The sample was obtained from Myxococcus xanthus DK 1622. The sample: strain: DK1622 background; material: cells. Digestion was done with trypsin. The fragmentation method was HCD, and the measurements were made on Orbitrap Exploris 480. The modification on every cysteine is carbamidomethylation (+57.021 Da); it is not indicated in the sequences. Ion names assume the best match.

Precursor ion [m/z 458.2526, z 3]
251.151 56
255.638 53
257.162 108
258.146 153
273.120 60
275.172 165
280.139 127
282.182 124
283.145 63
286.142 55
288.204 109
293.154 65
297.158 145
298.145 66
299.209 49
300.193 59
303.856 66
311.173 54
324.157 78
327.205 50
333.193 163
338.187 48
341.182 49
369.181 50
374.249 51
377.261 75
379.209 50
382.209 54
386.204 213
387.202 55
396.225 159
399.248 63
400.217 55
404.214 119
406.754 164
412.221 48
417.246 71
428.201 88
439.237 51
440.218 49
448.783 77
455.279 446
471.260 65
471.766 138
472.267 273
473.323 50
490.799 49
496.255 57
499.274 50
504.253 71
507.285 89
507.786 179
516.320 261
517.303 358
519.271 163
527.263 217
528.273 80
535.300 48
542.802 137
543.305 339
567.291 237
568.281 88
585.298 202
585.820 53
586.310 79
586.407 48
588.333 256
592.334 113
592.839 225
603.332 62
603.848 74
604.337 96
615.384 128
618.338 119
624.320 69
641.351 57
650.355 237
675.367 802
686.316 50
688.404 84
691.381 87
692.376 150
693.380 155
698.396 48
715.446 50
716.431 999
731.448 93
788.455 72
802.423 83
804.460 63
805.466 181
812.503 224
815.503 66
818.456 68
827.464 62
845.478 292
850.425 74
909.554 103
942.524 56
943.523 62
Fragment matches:
m/z 275.17: y2 +QK
m/z 404.21: y3 +E
m/z 517.30: y4 +L
m/z 588.33: y5 +A
m/z 675.37: y6 +S
m/z 338.19: y6(2+)
m/z 788.46: y7 +L
m/z 845.48: y8 +G
m/z 400.22: b5
m/z 528.27: b6 +Q
m/z 585.30: b7 +G
m/z 698.40: b8 +L
m/z 257.16: y2-H2O
m/z 258.15: y2-NH3
m/z 386.20: y3-H2O
m/z 827.46: y8-H2O
m/z 585.82: y12-H2O(2+)
m/z 586.31: y12-NH3(2+)
m/z 382.21: b5-H2O
m/z 567.29: b7-H2O
m/z 568.28: b7-NH3
m/z 273.12: int SQG
Best hit: ALGASQGLSALEQK (confidence 0.99)
PTMs: none
Elemental formula: C58H101N17O21
Error: +0.1 ppm
Backbone bonds with an ion: 8 of 13
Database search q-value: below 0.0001
From protein: Uncharacterized protein (MXAN_2457, Q1D9J3)
Protein's organism: Myxococcus xanthus
Likely also present: VPAQMPPEAPPELVAKR, charge 4, m/z 458.25; its peaks: y3 374.25, b4 396.23, y4 473.32, b5 527.26, y5 586.41, b6 624.32, y6 715.45, y7 812.50, y8 909.55